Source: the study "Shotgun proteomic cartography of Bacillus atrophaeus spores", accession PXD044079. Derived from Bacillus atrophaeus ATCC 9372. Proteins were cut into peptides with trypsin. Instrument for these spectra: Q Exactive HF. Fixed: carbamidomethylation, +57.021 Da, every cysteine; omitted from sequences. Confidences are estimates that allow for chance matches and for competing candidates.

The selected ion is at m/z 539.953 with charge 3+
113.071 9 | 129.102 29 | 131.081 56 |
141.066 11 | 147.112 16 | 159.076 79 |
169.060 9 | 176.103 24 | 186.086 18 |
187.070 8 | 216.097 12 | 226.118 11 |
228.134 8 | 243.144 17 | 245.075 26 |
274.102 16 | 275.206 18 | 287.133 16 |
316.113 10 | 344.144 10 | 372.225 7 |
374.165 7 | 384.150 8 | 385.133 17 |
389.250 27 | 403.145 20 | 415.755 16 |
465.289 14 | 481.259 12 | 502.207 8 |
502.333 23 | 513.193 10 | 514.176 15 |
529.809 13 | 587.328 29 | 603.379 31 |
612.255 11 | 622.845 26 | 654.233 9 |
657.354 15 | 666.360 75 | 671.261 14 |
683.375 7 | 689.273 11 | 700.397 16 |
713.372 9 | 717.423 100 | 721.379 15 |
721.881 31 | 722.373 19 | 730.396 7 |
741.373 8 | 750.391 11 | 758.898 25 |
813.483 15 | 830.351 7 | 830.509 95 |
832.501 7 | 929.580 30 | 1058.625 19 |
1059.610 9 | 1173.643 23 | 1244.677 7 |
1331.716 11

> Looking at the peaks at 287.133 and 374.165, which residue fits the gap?
Spacing 87.032 -> serine (S), residue mass 87.032.

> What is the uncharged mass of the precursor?
Evaluating 3 × (m/z − 1.00728) gives 1616.837 Da.

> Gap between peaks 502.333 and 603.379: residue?
Observed difference: 101.046. Matching residue: threonine (T). Residue mass: 101.048.

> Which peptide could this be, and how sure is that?
TGQSADEVLNTLNKK, very high, 99%

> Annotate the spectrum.
129.102 [y1-18], 131.081 [a2], 141.066 [b2-18], 147.112 [y1], 159.076 [b2], 186.086 [int. GQ], 187.070 [int. AD], 216.097 [int. QS], 228.134 [int. LN], 243.144 [int. NK], 245.075 [int. DE], 274.102 [int. SAD], 275.206 [y2], 287.133 [b3], 316.113 [int. ADE], 344.144 [int. DEV], 372.225 [y3-17], 374.165 [b4], 389.250 [y3], 403.145 [int. SADE], 415.755 [y7(2+)], 465.289 [y8(2+)], 502.333 [y4], 529.809 [y9(2+)], 587.328 [y10(2+)], 603.379 [y5], 622.845 [y11(2+)], 657.354 [y12-18(2+)], 666.360 [y12(2+)], 671.261 [b7-18], 689.273 [b7], 700.397 [y6-17], 717.423 [y6], 721.379 [y13-18(2+)], 721.881 [y13-17(2+)], 730.396 [y13(2+)], 750.391 [y14-17(2+)], 758.898 [y14(2+)], 813.483 [y7-17], 830.509 [y7], 929.580 [y8], 1058.625 [y9], 1173.643 [y10], 1244.677 [y11], 1331.716 [y12]